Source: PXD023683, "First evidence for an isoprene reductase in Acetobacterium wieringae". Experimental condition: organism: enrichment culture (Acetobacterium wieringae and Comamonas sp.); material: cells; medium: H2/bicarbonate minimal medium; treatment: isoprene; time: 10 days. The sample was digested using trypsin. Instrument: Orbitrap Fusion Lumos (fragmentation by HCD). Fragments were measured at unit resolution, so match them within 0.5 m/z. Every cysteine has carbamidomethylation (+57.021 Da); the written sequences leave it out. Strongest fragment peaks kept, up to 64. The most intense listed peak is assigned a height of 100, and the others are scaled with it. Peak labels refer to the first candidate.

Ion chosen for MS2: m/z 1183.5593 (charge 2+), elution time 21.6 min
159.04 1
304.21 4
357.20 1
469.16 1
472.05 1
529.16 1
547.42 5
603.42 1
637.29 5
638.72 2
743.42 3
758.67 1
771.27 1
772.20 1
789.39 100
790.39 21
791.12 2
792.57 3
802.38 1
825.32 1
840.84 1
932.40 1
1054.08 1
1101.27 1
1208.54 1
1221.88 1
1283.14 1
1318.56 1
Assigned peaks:
304.21 y_2
547.42 y_4
789.39 b_7
790.39 b_7 iso1
Sequence: DLMGDWAKQFQIALDSQDER [uncertain]; else EQVQETVSSIGALAGGMTDTSER [outside chance]
Observed mass: 2365.104 Da